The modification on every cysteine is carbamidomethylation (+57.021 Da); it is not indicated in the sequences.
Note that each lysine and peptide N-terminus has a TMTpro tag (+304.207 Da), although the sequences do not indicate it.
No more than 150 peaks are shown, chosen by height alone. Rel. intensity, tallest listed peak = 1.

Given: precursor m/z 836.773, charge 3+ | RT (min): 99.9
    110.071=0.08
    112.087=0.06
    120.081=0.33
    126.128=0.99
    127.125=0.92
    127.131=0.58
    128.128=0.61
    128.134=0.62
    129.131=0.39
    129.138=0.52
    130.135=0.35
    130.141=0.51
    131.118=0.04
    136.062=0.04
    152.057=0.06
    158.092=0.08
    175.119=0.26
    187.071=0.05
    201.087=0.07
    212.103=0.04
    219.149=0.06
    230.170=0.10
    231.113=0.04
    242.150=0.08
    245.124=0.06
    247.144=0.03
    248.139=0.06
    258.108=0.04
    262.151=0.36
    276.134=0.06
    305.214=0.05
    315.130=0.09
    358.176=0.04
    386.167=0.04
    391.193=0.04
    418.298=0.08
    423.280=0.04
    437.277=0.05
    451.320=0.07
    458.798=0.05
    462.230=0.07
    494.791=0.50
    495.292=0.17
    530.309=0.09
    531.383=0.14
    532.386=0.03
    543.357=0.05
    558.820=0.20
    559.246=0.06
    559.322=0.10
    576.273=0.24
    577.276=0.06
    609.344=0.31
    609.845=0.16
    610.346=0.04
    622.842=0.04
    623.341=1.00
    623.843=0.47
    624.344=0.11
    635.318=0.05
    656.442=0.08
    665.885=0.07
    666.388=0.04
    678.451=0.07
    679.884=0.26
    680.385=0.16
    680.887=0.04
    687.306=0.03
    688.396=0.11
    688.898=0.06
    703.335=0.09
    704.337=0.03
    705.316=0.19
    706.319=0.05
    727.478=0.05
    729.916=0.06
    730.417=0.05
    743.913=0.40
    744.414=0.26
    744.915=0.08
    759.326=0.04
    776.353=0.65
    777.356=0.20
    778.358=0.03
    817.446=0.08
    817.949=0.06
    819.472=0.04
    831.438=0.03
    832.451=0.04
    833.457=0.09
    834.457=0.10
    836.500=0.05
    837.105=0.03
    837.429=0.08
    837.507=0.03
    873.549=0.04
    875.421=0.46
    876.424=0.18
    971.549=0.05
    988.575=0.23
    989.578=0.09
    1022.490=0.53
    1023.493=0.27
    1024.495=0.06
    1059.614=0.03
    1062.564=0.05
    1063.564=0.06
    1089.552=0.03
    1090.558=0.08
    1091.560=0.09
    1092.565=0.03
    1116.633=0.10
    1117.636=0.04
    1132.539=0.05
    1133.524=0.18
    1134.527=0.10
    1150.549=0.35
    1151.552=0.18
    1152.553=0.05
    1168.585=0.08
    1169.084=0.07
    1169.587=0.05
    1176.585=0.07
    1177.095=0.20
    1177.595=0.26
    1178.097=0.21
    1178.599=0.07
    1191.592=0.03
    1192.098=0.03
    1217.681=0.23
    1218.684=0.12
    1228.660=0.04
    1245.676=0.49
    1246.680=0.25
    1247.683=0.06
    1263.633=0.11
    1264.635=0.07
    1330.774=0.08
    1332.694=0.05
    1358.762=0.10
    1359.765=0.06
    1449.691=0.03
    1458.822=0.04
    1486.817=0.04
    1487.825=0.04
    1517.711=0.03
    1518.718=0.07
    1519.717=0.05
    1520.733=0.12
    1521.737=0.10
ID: RVLAEDAGEIQFVAENAESR [99%]
Modified residues: only the fixed ones; Chemical formula: C101[13C]7H175N29[15N]2O37; Monoisotopic mass: 2507.2941 Da; Explained intensity: 81%; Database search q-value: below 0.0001; From protein: Obscurin (OBSCN, Q5VST9); Location: 2261-2280; Observed mass: 2507.297 Da; Stretches of unproven order: R1-E5
Assigned peaks: y1 175.119; y2 262.151; y3 391.193; y4 462.230; y5 576.273; y6 705.316; y7 776.353; y8 875.421; y9 1022.490; y10 1150.549; y11 1263.633; y13 1449.691; y14 1520.733; b5 873.549; b5++ 437.277; b6 988.575; b6++ 494.791; b7 1059.614; b7++ 530.309; b8 1116.633; b8++ 558.820; b9 1245.676; b9++ 623.341; b10 1358.762; b10++ 679.884; b11 1486.817; b11++ 743.913; b12++ 817.446; y1-NH3 158.092; y2-NH3 245.124; y5-NH3 559.246; y6-H2O 687.306; y7-NH3 759.326; y10-H2O 1132.539; y10-NH3 1133.524; b2-NH3 543.357; b3-NH3 656.442; b4-NH3 727.478; b6-NH3 971.549; b9-NH3 1228.660; a9 1217.681; a11 1458.822; internal DA 187.071; internal AE 201.087; internal FV-CO 219.149; internal IQ 242.150; internal FV 247.144; internal QF-CO 248.139; internal AGE 258.108; internal QF 276.134; internal AEN 315.130; internal AENA 386.167; imm R-NH3 112.087; imm F 120.081; intact tag 305.214; tag reporter 126.128; tag reporter 127.125; tag reporter 127.131; tag reporter 128.128; tag reporter 128.134; tag reporter 129.131; tag reporter 129.138; tag reporter 130.135; tag reporter 130.141; b6++ M+1 495.292; b8++ M+1 559.322; y5 M+1 577.276; b9++ M+1 623.843; b9++ M+2 624.344; b10++ M+1 680.385; b10++ M+2 680.887; y6 M+1 706.319; b11++ M+1 744.414; b11++ M+2 744.915; y7 M+1 777.356; y7 M+2 778.358; b12++ M+1 817.949; y8 M+1 876.424; b6 M+1 989.578; y9 M+1 1023.493; y9 M+2 1024.495; b8 M+1 1117.636; y10-NH3 M+1 1134.527; y10 M+1 1151.552; y10 M+2 1152.553; a9 M+1 1218.684; b9 M+1 1246.680; b9 M+2 1247.683; y11 M+1 1264.635; b10 M+1 1359.765; b11 M+1 1487.825; y14 M+1 1521.737

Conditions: Biological source: Homo sapiens. The peptides come from proteins digested with trypsin. Mass spectrometer Orbitrap Exploris 480, fragmentation HCD.